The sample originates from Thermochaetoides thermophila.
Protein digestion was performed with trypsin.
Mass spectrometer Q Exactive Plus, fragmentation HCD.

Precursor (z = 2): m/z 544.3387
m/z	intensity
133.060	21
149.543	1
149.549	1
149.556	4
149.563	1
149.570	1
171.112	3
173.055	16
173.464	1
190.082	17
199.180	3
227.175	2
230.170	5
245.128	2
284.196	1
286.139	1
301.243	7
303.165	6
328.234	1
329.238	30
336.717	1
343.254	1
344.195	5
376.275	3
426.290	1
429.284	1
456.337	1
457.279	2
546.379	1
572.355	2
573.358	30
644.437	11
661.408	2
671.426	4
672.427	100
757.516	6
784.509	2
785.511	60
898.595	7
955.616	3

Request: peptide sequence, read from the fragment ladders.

Given a precursor m/z of 544.3387 and a charge of 2+, the neutral mass equals 1086.663 Da.

Here is the y series, read from the C-terminus and starting from water plus a proton (19.018):
y1 133.060: +114.042 = N
y2 190.082: +57.022 = G
y3 303.165: +113.083 = L/I
The whole peptide (MH+) lies 784.51 above the last y ion, matching residues not identified by this step

b series read N-terminus first; origin at a proton (1.007):
b1 329.238: +328.231 = V with the terminal +229.16
b2 426.290: +97.052 = P
b3 573.358: +147.068 = F
b4 672.427: +99.069 = V
b5 785.511: +113.084 = L/I
b6 898.595: +113.084 = L/I
b7 955.616: +57.021 = G
Last b -> MH+ - H2O (whole peptide): 114.04 = N

The matched sequence, (+229.16)-VPFVILGN, has a theoretical mass of 1086.664 Da. The mass differences alone cannot distinguish L from I.

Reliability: 0.99
Explained peaks: 672.427 b_4, 785.511 b_5, 329.238 b_1, 573.358 b_3, 133.060 y_1, 190.082 y_2, 173.055 y_2-NH3, 898.595 b_6, 301.243 a_1, 303.165 y_3, 757.516 a_5, 230.170 whole tag, 344.195 int PFV, 955.616 b_7, 171.112 int LG, 199.180 int IL-CO, 245.128 int PF, 227.175 int IL, 457.279 int PFVI, 286.139 y_3-NH3, 284.196 int ILG, 426.290 b_2